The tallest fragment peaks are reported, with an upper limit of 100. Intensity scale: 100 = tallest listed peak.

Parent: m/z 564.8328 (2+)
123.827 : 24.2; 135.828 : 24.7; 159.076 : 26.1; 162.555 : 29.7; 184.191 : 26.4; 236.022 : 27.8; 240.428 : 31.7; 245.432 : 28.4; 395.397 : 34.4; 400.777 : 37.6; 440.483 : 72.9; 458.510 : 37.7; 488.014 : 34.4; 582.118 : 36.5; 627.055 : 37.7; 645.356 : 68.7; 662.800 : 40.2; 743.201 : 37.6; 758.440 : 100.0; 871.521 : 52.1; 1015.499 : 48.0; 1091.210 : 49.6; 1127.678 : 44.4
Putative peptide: TGVLLANELAK
Probability correct: 0.90
Modified residues: none | Chemical formula: C50H89N13O16 | Theoretical neutral mass: 1127.6550 Da | Error: -3.5 ppm | Explained intensity: 26% | Backbone bonds with an ion: 4 of 10 | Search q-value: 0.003 | Precursor neutral mass: 1127.651 Da
Fragment ions: y7 = 758.440 | y6 = 645.356 | y8 = 871.521 | b2 = 159.076

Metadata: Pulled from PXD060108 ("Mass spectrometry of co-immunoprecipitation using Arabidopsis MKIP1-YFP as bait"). Organism(s): Arabidopsis thaliana. Sample details: strain: Col-0; extract: anti-YFP co-immunoprecipitate. Enzyme: trypsin. The experiment used Q Exactive as its mass spectrometer. These are deconvoluted peaks, so an ion of higher charge, the precursor included, can appear at its 1+ m/z.